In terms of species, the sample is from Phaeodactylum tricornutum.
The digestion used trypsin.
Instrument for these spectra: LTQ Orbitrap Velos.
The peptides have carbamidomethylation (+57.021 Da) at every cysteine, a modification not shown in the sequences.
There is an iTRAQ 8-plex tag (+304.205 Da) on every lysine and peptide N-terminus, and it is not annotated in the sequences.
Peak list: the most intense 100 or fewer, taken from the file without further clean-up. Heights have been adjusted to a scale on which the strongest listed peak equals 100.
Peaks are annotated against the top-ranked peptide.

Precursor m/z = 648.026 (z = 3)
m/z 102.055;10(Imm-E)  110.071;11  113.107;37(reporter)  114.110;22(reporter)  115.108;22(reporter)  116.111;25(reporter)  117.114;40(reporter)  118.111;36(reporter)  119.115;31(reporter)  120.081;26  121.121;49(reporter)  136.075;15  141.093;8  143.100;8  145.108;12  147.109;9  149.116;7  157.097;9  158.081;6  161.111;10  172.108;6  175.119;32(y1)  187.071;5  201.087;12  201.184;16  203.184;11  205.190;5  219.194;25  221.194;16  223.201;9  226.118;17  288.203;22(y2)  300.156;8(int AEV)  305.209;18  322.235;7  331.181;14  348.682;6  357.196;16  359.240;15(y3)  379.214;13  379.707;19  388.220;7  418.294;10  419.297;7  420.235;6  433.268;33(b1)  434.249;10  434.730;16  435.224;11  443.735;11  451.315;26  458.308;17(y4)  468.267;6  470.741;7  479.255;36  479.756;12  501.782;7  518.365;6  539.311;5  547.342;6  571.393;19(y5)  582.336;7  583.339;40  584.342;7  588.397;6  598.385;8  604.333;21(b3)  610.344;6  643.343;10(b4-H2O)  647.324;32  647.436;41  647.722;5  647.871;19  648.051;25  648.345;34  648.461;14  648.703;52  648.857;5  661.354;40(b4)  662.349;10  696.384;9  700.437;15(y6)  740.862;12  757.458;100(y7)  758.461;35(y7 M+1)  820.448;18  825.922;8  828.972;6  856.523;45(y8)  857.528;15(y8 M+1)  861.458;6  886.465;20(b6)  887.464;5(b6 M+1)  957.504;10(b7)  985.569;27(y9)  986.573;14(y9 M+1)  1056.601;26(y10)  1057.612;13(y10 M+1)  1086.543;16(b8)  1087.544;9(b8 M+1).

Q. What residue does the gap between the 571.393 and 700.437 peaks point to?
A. Taking the difference yields 129.044, in agreement with glutamate (E), residue mass 129.043.

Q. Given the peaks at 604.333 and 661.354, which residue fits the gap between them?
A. Difference 57.021, in line with glycine (G) (residue mass 57.021).

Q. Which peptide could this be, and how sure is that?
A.
1. QGNGPQAEVGELVAIR, probability 0.99

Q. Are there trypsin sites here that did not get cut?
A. No missed sites.

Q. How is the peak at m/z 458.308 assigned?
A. m/z 458.308: y4, the last 4 residues (VAIR), charge 1+.